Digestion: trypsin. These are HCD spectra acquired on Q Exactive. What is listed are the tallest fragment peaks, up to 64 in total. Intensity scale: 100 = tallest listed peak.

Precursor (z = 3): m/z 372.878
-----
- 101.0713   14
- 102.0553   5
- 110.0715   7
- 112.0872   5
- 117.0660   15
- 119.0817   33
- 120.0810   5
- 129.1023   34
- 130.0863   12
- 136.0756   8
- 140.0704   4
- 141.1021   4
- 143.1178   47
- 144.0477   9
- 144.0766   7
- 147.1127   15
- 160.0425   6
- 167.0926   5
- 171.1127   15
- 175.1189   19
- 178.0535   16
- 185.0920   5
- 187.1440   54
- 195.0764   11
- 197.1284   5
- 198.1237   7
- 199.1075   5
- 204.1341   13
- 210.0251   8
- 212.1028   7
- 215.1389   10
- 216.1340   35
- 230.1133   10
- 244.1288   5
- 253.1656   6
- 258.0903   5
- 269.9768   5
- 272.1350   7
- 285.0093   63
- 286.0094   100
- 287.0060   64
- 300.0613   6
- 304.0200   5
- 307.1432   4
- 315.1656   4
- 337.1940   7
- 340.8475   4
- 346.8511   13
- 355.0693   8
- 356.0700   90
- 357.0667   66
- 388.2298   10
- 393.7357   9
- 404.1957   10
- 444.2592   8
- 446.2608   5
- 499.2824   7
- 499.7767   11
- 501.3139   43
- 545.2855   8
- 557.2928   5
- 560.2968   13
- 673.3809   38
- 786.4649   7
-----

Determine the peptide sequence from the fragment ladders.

The precursor ion (m/z 372.878, charge 3+) has a neutral mass of 1115.612 Da.

y series (read from the C-terminus; start 19.018, water plus a proton):
y1 147.1127: +128.0949 = K
y2 307.1432: +160.0305 = C(+57.02)
y3 404.1957: +97.0525 = P
y4 560.2968: +156.1011 = R
y5 673.3809: +113.0841 = L/I
y6 786.4649: +113.0840 = L/I
How far from the last y ion to MH+? 330.15 = an unresolved gap

So far the sequence reads [330.15 Da]LLRPC(+57.02)K, with masses in place of the unread parts. L is written for L/I.

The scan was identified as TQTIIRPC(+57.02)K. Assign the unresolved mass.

Gap 330.15 -> TQT (330.154)
Peptide mass: 1115.612 Da (calculated).

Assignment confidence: 0.99
Fragment matches:
673.3809	y5
129.1023	y1-H2O
147.1127	y1
101.0713	immonium Q
560.2968	y4
130.0863	y1-NH3
499.7767	y8-NH3 2+
404.1957	y3
230.1133	b2
393.7357	y6 2+
444.2592	y7 2+
337.1940	y5 2+
212.1028	b2-H2O
786.4649	y6
499.2824	y8-H2O 2+
112.0872	immonium R-NH3
307.1432	y2